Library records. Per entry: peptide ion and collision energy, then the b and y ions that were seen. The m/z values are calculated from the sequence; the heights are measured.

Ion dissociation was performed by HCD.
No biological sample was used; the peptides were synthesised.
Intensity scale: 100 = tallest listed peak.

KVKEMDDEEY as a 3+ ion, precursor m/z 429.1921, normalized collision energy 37
182.081   100 y1
228.171   11 b2
308.678   2 b5²⁺
356.266   5 b3
366.191   6 b6²⁺
423.705   13 b7²⁺
485.308   7 b4
616.349   6 b5
731.376   16 b6
846.403   11 b7
975.445   5 b8

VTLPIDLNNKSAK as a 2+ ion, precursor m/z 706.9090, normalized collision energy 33
147.113   7 y1
201.123   18 b2
218.150   3 y2
305.182   6 y3
411.260   3 b4
433.277   2 y4
445.241   3 y8²⁺
501.783   5 y9²⁺
547.320   4 y5
550.309   100 y10²⁺
606.851   19 y11²⁺
639.371   1 b6
657.375   1 y12²⁺
661.363   9 y6
774.447   12 y7
889.474   32 y8
1002.558   13 y9
1099.611   59 y10
1212.695   6 y11

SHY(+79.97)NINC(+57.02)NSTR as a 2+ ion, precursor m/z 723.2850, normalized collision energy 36
175.119   16 y1
225.098   100 b2
276.167   5 y2
363.199   7 y3
468.128   24 b3
477.242   7 y4
582.171   19 b4
637.272   12 y5
679.769   19 y10²⁺
695.255   8 b5
751.315   39 y6
809.298   3 b6
864.399   16 y7
978.442   44 y8
1221.472   42 y9

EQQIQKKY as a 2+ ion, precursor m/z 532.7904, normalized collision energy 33
182.081   49 y1
258.108   59 b2
310.176   100 y2
386.167   39 b3
404.240   10 y6²⁺
438.271   80 y3
442.253   51 b7²⁺
468.269   14 y7²⁺
499.251   10 b4
566.330   63 y4
679.414   65 y5
755.405   6 b6
807.472   73 y6
883.500   14 b7

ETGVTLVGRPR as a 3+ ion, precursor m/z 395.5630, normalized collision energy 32
175.119   9 y1
231.098   1 b2
243.151   4 y4²⁺
272.172   7 y2
292.685   11 y5²⁺
349.227   22 y6²⁺
399.751   100 y7²⁺
449.285   13 y8²⁺
477.796   56 y9²⁺
485.294   11 y4
528.320   6 y10²⁺
584.363   14 y5
697.447   4 y6
798.494   6 y7

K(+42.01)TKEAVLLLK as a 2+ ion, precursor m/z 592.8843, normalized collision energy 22
147.113   61 y1
260.197   57 y2
272.160   27 b2
373.281   26 y3
406.747   12 b7²⁺
457.308   9 y8²⁺
463.289   74 b8²⁺
486.365   8 y4
519.832   39 b9²⁺
656.471   9 y6
699.404   12 b6
785.513   22 y7
812.488   47 b7
913.608   47 y8
925.572   100 b8
1038.656   85 b9

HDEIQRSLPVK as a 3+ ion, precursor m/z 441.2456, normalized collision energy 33
147.113   43 y1
246.181   5 y2
253.093   20 b2
343.234   9 y3
382.136   7 b3
390.193   7 b6²⁺
433.709   38 b7²⁺
470.801   2 y8²⁺
490.251   100 b8²⁺
495.220   4 b4
535.322   3 y9²⁺
538.778   27 b9²⁺
588.312   9 b10²⁺
592.835   10 y10²⁺
623.278   1 b5
866.411   1 b7
979.496   8 b8

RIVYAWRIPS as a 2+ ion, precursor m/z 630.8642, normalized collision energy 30
106.050   2 y1
203.103   55 y2
270.192   4 b2
316.187   6 y3
369.261   6 b3
395.224   5 b6²⁺
472.288   3 y4
473.275   100 b7²⁺
529.817   31 b8²⁺
532.324   5 b4
578.343   18 b9²⁺
603.361   18 b5
658.367   5 y5
729.404   6 y6
789.441   6 b6
892.468   10 y7
991.536   14 y8
1104.620   18 y9

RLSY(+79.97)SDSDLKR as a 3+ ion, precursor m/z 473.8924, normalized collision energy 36
175.119   74 y1
208.653   63 y3²⁺
266.166   19 y4²⁺
270.192   44 b2
303.214   75 y2
309.682   56 y5²⁺
344.147   1 b5²⁺
357.224   77 b3
367.196   4 y6²⁺
410.712   4 y7²⁺
416.298   100 y3
531.325   60 y4
575.742   3 y9²⁺
600.254   37 b4
618.357   60 y5
623.279   1 b10²⁺
687.286   24 b5
733.384   24 y6
802.313   74 b6
820.416   13 y7
889.345   4 b7
1004.372   31 b8
1150.478   1 y9

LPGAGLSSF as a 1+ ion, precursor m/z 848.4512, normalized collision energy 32
166.086   7 y1
211.144   13 b2
253.118   7 y2
268.166   15 b3
339.203   15 b4
340.150   10 y3
396.224   93 b5
509.308   33 b6
596.340   15 b7
638.314   7 y7
683.372   6 b8
735.367   100 y8

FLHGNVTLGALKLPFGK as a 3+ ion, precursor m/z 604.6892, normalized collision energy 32
147.113   13 y1
204.134   30 y2
261.160   6 b2
345.221   6 y6²⁺
351.203   10 y3
385.203   9 b7²⁺
398.219   31 b3
401.763   8 y7²⁺
437.281   9 y8²⁺
441.745   2 b8²⁺
448.255   100 y4
455.240   3 b4
465.792   24 y9²⁺
470.256   5 b9²⁺
505.775   2 b10²⁺
522.334   11 y10²⁺
561.340   44 y5
569.283   11 b5
572.858   8 y11²⁺
622.392   1 y12²⁺
668.352   24 b6
682.906   6 b13²⁺
689.434   36 y6
707.924   23 y14²⁺
769.399   15 b7
776.454   30 y15²⁺
802.519   20 y7
873.556   11 y8
882.483   4 b8
930.577   45 y9
939.505   10 b9
1010.542   12 b10
1043.661   12 y10
1123.626   6 b11
1144.709   6 y11
1357.820   1 y13

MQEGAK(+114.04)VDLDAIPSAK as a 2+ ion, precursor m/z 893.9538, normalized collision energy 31
147.113   3 y1
218.150   7 y2
260.106   20 b2
305.182   6 y3
389.149   8 b3
402.235   100 y4
446.170   3 b4
515.319   5 y5
517.208   3 b5
586.356   6 y6
635.854   3 y11²⁺
636.798   1 b11²⁺
701.383   6 y7
759.345   7 b6
764.404   5 y14²⁺
814.467   5 y8
828.434   1 y15²⁺
858.414   5 b7
929.494   18 y9
973.441   2 b8
1028.562   20 y10
1086.525   2 b9
1270.700   8 y11
1272.589   3 b11
1341.737   3 y12
1385.673   8 b12
1398.759   8 y13
1527.801   4 y14

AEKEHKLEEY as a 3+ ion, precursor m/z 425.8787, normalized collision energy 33
182.081   100 y1
201.087   23 b2
311.124   2 y2
329.182   3 b3
341.176   2 y5²⁺
362.193   8 b6²⁺
418.735   6 b7²⁺
458.225   9 b4
483.256   12 b8²⁺
538.275   7 y8²⁺
547.777   11 b9²⁺
595.283   21 b5
681.345   5 y5
723.378   8 b6
818.404   6 y6
836.462   3 b7
965.505   3 b8